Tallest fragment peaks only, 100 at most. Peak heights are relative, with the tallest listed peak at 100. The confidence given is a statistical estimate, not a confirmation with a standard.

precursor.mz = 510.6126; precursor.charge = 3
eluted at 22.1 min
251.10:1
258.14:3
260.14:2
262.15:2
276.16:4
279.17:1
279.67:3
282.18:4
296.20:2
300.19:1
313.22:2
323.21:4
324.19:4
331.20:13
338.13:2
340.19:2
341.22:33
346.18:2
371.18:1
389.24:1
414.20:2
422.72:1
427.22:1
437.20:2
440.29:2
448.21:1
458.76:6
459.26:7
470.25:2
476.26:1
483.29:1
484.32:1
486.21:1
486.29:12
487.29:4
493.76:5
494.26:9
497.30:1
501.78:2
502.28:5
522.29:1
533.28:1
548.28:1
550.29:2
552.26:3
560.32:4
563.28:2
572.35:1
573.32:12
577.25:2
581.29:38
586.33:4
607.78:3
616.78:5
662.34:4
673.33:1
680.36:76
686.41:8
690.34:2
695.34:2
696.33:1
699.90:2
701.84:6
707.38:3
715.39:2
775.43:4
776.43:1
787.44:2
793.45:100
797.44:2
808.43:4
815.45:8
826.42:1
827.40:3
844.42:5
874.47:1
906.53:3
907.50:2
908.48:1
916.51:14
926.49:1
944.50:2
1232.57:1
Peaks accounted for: 276.16: y2 +EK, 389.24: y3 +I, 486.29: y4 +P, 573.32: y5 +S, 686.41: y6 +L, 815.45: y7 +E, 944.50: y8 +E, 522.29: y9^2+ +V, 699.90: y12^2+ +KVQ, 260.14: b2 +MK, 586.33: b5 +VQV, 715.39: b6 +E, 844.42: b7 +E, 422.72: b7^2+, 258.14: y2-18, 797.44: y7-18, 926.49: y8-18, 470.25: b4-17, 827.40: b7-17, 414.20: b7-17^2+
Proposed peptides:
- MKVQVEELSPIEK: 99%
PTMs: none
Chemical formula: C67H116N16O22S
Monoisotopic mass: 1528.8171 Da
Bonds covered: 10 of 12
Species: Myxococcus xanthus
Order not shown by the fragments: V3-Q4, E12-K13
Further peaks fit a co-eluting peptide: NLLVSYSPK [z=2] - 331.20: y3, 341.22: b3, 440.29: b4, 494.26: y4, 581.29: y5, 680.36: y6, 793.45: y7, 874.47: b8, 906.53: y8

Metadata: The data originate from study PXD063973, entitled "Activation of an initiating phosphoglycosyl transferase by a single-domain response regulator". Source organism: Myxococcus xanthus DK 1622. The sample was digested using trypsin. Run on Orbitrap Exploris 480, fragmented with HCD.